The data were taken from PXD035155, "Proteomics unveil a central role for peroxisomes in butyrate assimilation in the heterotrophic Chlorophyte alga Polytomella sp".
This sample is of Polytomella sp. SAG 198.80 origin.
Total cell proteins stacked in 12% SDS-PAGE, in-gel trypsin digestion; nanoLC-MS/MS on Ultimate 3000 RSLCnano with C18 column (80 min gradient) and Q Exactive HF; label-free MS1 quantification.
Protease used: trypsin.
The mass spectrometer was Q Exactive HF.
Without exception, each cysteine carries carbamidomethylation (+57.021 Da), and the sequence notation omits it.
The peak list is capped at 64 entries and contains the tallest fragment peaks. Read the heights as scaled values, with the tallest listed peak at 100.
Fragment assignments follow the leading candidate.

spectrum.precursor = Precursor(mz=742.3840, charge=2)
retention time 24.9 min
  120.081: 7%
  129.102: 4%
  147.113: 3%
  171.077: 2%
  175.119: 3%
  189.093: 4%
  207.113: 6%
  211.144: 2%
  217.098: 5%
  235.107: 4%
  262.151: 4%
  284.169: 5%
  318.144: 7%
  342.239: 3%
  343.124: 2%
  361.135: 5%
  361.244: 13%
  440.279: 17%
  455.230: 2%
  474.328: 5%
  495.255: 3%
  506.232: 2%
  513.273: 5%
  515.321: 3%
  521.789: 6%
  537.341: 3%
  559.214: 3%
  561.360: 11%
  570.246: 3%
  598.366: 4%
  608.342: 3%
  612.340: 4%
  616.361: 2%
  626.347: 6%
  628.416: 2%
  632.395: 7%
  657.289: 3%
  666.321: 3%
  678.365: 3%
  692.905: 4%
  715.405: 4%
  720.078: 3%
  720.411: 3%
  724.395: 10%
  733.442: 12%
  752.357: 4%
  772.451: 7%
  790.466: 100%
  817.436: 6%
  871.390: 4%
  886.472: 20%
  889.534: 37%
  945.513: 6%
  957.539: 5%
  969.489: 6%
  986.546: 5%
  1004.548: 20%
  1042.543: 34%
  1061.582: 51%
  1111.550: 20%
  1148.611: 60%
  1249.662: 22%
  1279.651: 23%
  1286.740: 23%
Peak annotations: 790.466 [y(8)]; 1148.611 [y(12)]; 1061.582 [y(11)]; 889.534 [y(9)]; 1249.662 [y(13)]; 361.244 [y(3)]; 733.442 [y(7)]; 561.360 [y(5)]; 632.395 [y(6)]; 120.081 [Imm-F]; 772.451 [y(8)-H2O]; 318.144 [b(3)-H2O]; 207.113 [a(2)]; 361.135 [TSGD internal]; 986.546 [y(10)-H2O]; 217.098 [b(2)-H2O]; 474.328 [y(4)]; 235.107 [b(2)]; 129.102 [y(1)-H2O]; 147.113 [y(1)]
Putative peptide: FSTSGDVGTASITLK [high]
Modified residues: none
Elemental formula: C64H106N16O24
Calculated monoisotopic mass: 1482.7566 Da
Explained intensity: 56%
Source protein: DNA sliding clamp PCNA (PPAR00522_LOCUS1929, A0A6U0TM54)
Neutral mass: 1482.753 Da